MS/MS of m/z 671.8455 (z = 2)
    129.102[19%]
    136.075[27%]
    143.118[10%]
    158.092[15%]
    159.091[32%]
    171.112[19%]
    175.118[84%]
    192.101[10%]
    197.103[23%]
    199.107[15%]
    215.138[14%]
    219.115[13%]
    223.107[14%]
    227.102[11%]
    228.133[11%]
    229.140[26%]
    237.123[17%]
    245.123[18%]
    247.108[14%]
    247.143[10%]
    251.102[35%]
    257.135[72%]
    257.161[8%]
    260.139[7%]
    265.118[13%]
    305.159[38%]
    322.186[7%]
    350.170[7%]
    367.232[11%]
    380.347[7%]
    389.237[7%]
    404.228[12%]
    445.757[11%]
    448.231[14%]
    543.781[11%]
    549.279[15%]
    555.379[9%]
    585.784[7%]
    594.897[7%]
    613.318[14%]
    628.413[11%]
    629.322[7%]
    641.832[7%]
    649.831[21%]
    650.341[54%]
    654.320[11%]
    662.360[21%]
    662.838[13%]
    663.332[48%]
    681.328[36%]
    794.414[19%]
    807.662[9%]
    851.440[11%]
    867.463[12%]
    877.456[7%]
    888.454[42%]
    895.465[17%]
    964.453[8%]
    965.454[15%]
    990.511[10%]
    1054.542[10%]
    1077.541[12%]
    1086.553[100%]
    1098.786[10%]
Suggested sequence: (carb)-GRPTPEITWSR (confidence 99%)
PTMs: carbamylation on the N-terminus
Chemical formula: C58H91N19O18
Precursor error: -1.9 ppm
Cleavages seen: 6 of 10
Organism: Homo sapiens
Order taken from the database: G1-R2, P3-T4, P5-E6, W9-S10
Annotated peaks:
y1 175.118
y3 448.231
y4 549.279
y5 662.360
y7 888.454
y9 1086.553
y9^2+ 543.781
b2 257.135
b6 681.328
b7 794.414
b8 895.465
y1-NH3 158.092
y2-NH3 245.123
y10-NH3^2+ 613.318
b8-H2O 877.456
a2 229.140
a8 867.463
prec-H2O^2+ 662.838
prec-NH3^2+ 663.332
PT-CO internal 171.112
PT internal 199.107
IT internal 215.138
PE internal 227.102
imm W 159.091

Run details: Sample species: Homo sapiens. Cleaved with trypsin. Peptide fragmentation: HCD.